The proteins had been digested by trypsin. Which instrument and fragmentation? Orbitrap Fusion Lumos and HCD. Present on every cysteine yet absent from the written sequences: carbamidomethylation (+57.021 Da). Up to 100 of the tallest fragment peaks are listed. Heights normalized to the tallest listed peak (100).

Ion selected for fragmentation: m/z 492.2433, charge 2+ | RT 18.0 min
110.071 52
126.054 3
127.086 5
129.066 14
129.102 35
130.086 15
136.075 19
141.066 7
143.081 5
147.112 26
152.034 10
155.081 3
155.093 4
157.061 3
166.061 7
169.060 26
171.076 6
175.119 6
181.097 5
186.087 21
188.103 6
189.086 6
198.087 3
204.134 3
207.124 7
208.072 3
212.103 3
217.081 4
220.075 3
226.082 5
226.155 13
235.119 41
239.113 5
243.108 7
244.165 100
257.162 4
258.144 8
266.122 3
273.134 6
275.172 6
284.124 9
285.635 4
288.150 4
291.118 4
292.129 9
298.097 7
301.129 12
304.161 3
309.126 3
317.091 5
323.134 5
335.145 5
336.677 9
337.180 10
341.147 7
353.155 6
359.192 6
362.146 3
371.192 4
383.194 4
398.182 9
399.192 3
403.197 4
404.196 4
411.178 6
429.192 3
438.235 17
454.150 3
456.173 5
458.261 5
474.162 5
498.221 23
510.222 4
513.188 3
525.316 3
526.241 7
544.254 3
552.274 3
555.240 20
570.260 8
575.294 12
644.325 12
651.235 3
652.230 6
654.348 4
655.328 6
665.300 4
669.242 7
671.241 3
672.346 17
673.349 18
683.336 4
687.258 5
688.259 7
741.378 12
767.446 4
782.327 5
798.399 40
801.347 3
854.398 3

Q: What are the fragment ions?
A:
147.112: y(1) +K
244.165: y(2) +P
359.192: y(3) +D
458.261: y(4) +V
644.325: y(6) +GE
741.378: y(7) +P
371.192: y(7)(2+)
798.399: y(8) +G
186.087: b(2) +GQ
243.108: b(3) +G
129.102: y(1)-18
130.086: y(1)-17
226.155: y(2)-18
169.060: b(2)-17
226.082: b(3)-17
323.134: b(4)-17
212.103: int. GPG
284.124: int. PGE
341.147: int. GPGE
383.194: int. PGEV
498.221: int. PGEVD

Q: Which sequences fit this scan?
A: GQGPGEVDPK
Reliability: 99%
Other candidates: nothing close
Likely co-fragmented peptide: NTHCSSLPHYQK, 3+, precursor 491.23. Ions: y(2) 275.172, b(3) 353.155, y(3) 438.235, b(4) 513.188, y(4) 575.294, y(5) 672.346